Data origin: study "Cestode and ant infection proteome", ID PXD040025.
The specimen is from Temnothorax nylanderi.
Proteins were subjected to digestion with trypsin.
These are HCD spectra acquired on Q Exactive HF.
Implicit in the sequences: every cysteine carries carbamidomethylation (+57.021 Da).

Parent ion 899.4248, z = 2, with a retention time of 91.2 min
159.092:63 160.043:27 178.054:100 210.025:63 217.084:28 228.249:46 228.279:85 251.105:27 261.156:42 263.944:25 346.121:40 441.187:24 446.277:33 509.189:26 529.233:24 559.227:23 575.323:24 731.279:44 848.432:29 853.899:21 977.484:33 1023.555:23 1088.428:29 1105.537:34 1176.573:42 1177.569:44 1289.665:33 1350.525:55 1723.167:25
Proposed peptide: YSEELAQECLEWIK
Match probability: 99%
Theoretical neutral mass: 1796.8291 Da
Intensity explained: 35%
Precursor neutral mass: 1796.835 Da
Residues whose order the peaks leave open: Y1-S2, C9-L10, W12-K14
Annotation:
ion	m/z
W immonium	159.09
b2	251.11
y3	446.28
b4	509.19
y4	575.32
y6	848.43
y7	977.48
y8	1105.54
y9	1176.57
y9 iso1	1177.57
y10	1289.67